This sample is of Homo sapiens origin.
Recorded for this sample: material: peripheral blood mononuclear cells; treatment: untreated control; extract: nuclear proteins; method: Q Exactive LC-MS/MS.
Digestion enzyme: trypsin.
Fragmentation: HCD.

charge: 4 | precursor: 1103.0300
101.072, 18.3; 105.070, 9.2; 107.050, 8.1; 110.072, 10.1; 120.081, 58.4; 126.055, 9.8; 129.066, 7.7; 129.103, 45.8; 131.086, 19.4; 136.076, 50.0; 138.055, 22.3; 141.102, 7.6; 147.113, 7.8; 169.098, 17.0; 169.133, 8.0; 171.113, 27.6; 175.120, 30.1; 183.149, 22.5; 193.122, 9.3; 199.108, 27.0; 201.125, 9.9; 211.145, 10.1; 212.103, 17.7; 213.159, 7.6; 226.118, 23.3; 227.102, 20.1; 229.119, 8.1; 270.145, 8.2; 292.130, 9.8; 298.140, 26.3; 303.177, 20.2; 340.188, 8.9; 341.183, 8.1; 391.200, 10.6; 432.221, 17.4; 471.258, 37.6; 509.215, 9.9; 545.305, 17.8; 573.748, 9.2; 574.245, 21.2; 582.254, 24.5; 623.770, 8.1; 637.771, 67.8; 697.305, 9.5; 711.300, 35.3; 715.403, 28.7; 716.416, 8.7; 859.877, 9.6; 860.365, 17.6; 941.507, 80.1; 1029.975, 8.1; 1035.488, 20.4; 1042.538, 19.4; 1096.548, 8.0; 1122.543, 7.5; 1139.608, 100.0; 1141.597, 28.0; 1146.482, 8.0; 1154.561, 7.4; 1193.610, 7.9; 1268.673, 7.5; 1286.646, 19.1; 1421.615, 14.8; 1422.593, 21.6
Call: DSYQRHETEQFPAEPLELAKDYVC[+57.0215]SQFPTPEAVLEGAR at M+1
Probability: 0.90
Modified residues: carbamidomethylation on C24
Molecular formula: C194H291N51O65S
Intensity explained: 67%
Taxon: Homo sapiens
Residues whose order the peaks leave open: D1-T8, P12-E14, P15-F27, P30-E31, A32-V33, G36-A37
Explained peaks: 175.120 (y_1 +R) | 303.177 (y_3 +GA) | 432.221 (y_4 +E) | 545.305 (y_5 +L) | 715.403 (y_7 +AV) | 941.507 (y_9 +PE) | 471.258 (y_9 2+) | 1042.538 (y_10 +T) | 1139.608 (y_11 +P) | 509.215 (b_8 2+) | 1146.482 (b_9 +E) | 573.748 (b_9 2+) | 637.771 (b_10 2+ +Q) | 1421.615 (b_11 +F) | 711.300 (b_11 2+) | 859.877 (b_14 2+ +PAE) | 1268.673 (y_12-H2O) | 129.066 (internal GA) | 141.102 (internal PA-CO) | 169.098 (internal PA) | 171.113 (internal AV) | 183.149 (internal PL-CO) | 199.108 (internal PT) | 211.145 (internal PL) | 213.159 (internal VL) | 227.102 (internal EP) | 292.130 (internal YQ) | 298.140 (internal PAE) | 340.188 (internal EPL) | 101.072 (Q immonium) | 110.072 (H immonium) | 120.081 (F immonium) | 136.076 (Y immonium) | 574.245 (b_9 2+ isotope)